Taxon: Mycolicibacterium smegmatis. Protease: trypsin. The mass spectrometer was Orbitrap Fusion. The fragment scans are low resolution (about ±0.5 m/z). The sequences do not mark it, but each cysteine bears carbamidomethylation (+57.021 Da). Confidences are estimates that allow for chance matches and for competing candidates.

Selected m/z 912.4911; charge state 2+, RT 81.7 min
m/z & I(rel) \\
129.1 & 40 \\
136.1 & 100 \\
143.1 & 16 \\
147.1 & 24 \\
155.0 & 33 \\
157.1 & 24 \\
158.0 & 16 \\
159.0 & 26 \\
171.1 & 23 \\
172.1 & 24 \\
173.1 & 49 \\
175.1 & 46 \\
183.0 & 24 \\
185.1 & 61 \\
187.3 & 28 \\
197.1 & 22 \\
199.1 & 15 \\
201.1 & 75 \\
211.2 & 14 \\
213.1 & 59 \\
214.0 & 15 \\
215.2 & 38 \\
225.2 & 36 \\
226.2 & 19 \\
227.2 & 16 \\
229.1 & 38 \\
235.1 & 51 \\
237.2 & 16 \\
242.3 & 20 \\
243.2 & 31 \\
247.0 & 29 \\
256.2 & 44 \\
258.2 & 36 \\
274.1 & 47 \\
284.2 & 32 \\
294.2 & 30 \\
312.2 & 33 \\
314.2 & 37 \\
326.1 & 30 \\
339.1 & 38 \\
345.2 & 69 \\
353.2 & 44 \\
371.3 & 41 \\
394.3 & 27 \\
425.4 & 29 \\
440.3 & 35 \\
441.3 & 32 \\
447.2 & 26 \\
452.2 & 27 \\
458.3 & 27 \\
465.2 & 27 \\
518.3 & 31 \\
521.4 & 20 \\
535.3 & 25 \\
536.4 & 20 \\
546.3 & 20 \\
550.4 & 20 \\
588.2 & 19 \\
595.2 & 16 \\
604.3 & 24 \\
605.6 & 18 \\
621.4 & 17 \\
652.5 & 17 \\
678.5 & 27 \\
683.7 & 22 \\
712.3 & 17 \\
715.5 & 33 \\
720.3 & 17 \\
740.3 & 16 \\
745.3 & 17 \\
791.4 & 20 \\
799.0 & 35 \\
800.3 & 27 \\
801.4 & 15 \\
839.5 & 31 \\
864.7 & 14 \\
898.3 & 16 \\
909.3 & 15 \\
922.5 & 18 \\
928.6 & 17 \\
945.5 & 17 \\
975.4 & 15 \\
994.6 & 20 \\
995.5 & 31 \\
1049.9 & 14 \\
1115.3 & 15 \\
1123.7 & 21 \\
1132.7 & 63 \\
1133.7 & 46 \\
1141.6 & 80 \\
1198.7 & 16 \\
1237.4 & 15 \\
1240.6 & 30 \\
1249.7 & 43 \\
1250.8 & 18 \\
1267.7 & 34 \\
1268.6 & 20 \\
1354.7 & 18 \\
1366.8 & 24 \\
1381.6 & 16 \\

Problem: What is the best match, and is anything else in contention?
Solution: SSVAIVGSGNISTDLLYK (confidence 0.99)

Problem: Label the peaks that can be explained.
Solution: y1-H2O = 129.1, Y immonium = 136.1, y1 or a2 = 147.1, b2-H2O = 157.1, b2 = 175.1, b3-H2O = 256.2, b3 = 274.1, b4 = 345.2, b5-H2O = 440.3, b5 = 458.3, y4-H2O = 518.3, b9-H2O or y14++ = 740.3, y7 = 839.5, y10 = 1123.7, y12 = 1267.7, y12 iso1 = 1268.6, y13 = 1366.8